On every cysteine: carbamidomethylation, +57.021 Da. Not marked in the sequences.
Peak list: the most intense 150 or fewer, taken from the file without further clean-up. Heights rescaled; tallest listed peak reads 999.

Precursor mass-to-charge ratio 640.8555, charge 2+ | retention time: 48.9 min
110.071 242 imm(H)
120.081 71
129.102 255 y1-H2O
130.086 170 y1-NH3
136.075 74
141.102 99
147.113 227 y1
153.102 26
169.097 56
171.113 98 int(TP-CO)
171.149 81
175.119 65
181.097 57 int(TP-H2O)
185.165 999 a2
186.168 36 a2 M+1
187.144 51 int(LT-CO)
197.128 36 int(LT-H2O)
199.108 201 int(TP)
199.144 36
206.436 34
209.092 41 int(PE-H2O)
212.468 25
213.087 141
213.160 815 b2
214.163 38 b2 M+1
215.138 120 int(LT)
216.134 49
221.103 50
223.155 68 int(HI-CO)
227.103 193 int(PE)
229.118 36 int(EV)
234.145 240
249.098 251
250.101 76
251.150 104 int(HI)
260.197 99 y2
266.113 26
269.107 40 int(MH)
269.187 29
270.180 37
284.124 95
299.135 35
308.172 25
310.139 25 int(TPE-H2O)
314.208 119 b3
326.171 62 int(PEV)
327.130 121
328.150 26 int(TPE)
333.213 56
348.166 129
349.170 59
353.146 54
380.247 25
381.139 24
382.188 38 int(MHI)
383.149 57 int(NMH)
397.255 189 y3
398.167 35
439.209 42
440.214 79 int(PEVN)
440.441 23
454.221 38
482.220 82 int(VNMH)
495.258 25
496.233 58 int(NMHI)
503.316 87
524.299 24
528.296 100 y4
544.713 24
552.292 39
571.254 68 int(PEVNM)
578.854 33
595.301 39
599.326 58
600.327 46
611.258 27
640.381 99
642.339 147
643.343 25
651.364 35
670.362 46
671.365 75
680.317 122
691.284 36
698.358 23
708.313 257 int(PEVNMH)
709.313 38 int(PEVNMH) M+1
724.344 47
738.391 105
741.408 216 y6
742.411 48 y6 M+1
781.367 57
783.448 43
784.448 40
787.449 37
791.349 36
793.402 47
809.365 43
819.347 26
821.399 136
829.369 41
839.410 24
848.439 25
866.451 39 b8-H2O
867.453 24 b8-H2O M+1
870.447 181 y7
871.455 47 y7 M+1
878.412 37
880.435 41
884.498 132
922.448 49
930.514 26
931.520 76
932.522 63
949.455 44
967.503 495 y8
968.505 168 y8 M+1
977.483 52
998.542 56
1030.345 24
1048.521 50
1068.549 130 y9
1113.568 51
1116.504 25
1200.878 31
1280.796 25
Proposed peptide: VLTPEVNMHIK [99%]
Molecular formula: C57H97N15O16S
Theoretical neutral mass: 1279.6958 Da

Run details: Species: Homo sapiens. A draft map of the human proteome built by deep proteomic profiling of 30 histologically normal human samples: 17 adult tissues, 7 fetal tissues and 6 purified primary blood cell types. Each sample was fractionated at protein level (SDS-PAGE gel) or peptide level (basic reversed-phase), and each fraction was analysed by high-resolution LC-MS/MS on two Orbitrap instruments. Sample conditions: clinical group: histologically normal; time: adult; material: liver; extract: basic reversed-phase peptide fractionation; method: basic reversed-phase fractionation, LTQ Orbitrap Elite; fraction: 23. Peptides were fragmented with HCD.